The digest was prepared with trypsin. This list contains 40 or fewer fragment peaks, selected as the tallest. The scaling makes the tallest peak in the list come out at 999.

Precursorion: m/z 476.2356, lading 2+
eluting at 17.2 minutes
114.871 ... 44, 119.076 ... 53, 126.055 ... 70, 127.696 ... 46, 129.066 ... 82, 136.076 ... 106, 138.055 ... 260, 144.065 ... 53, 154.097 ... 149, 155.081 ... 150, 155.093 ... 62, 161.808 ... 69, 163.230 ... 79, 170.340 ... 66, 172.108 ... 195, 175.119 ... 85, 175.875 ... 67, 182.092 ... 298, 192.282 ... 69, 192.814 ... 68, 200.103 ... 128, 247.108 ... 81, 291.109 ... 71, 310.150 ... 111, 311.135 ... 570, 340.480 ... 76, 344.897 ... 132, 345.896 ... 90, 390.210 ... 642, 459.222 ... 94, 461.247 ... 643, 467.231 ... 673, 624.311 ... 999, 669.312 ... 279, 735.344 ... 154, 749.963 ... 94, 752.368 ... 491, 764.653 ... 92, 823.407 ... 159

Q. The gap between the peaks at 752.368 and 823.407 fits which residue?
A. Gap of 71.039 observed, consistent with residue mass 71.037 for alanine (A).

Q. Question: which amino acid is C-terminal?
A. Arginine, i.e. R.

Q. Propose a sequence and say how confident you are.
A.
- QAQYAGTGR (secure, 99%)

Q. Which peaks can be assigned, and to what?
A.
y(6)	624.311
precursor-H2O++	467.231
y(5)	461.247
y(4)	390.210
b(3)-NH3	311.135
y(7)	752.368
b(2)-H2O	182.092
a(2)	172.108
y(8)	823.407
y(7)-NH3	735.344
b(2)	200.103
b(3)-H2O	310.150
imm Y	136.076
y(1)	175.119
int AG	129.066

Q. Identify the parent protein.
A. Small ribosomal subunit protein uS9 (rpsI, Q97SN4), residues 3 to 11.

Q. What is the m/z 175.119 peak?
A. That's y(1) at m/z 175.119, in other words the last residue (R), charge 1+.

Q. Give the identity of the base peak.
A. The peak at m/z 624.311 belongs to y(6), i.e. the last 6 residues (YAGTGR), charge 1+.

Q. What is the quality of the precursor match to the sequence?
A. Against the calculated m/z of 476.2358, the error is -0.4 ppm.